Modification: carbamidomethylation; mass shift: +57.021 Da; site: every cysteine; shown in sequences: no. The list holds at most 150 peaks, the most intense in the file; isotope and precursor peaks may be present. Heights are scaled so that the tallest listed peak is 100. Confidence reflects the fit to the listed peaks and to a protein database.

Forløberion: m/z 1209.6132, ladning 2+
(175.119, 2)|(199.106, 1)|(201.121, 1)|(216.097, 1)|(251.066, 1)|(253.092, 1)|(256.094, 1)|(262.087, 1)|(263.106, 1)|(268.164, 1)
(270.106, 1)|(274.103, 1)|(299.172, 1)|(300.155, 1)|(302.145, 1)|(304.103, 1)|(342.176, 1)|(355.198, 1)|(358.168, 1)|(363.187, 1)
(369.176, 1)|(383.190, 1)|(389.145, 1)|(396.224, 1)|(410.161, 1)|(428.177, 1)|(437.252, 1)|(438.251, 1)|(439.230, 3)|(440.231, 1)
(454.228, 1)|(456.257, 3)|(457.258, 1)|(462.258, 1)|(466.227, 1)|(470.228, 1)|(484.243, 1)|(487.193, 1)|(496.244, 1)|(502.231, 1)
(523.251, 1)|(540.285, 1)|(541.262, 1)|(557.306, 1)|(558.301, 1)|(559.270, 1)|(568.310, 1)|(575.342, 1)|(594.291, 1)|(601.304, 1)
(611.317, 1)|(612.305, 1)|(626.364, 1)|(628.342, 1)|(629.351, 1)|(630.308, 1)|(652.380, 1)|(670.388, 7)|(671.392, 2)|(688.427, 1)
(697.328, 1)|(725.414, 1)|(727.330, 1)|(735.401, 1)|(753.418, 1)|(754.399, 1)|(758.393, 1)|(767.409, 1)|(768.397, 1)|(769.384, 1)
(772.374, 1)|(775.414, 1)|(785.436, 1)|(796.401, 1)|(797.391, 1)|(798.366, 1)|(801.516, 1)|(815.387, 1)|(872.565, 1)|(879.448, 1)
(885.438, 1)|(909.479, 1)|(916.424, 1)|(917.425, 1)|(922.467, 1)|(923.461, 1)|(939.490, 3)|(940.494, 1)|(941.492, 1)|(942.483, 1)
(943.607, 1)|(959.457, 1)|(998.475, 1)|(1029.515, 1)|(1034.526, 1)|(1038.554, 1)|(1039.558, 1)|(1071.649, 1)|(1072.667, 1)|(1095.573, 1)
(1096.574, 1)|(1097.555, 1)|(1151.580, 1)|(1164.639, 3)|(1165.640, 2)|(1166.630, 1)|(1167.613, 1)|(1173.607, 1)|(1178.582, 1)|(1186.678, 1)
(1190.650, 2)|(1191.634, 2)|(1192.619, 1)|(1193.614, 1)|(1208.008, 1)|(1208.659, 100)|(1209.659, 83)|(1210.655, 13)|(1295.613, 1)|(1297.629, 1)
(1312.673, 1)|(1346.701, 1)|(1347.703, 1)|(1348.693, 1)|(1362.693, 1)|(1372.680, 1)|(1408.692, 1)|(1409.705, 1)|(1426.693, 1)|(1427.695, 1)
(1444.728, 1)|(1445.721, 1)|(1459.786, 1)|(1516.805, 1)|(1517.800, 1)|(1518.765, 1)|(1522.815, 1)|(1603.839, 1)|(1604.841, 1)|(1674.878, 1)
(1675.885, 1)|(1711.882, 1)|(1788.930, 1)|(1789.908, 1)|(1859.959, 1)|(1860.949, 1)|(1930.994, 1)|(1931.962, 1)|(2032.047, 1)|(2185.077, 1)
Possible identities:
1. DGTITAANASGICDGAAALILVSEK: very high, 99%
PTMs: only the fixed ones | Molecular formula: C101H172N28O38S | Calculated monoisotopic mass: 2417.2108 Da | Mass error: +0.4 ppm | Matched intensity: 6% | Precursor neutral mass: 2417.212 Da
Assigned peaks:
m/z 1346.701: y13
m/z 575.342: y5
m/z 363.187: y3
m/z 1603.839: y16
m/z 1516.805: y15
m/z 1604.841: y16 iso1
m/z 1347.703: y13 iso1
m/z 1788.930: y18
m/z 1071.649: y11
m/z 462.258: y4
m/z 1674.878: y17
m/z 612.305: b7-H2O
m/z 688.427: y6
m/z 1517.800: y15 iso1
m/z 815.387: b9
m/z 541.262: b6-H2O
m/z 1859.959: y19
m/z 274.103: b3
m/z 216.097: ASG internal
m/z 1675.885: y17 iso1
m/z 1860.949: y19 iso1
m/z 801.516: y7
m/z 798.366: b9-NH3
m/z 256.094: b3-H2O
m/z 470.228: b5-H2O
m/z 1459.786: y14
m/z 630.308: b7
m/z 369.176: b4-H2O
m/z 1186.678: y12
m/z 1930.994: y20
m/z 2032.047: y21
m/z 559.270: b6
m/z 727.330: b8-NH3

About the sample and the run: The biological source of the sample is Pocillopora acuta. Sample details: material: whole larvae (pool of 10); time: planula larva. Proteins were digested with trypsin. Acquisition details: instrument Q Exactive HF, fragmentation HCD.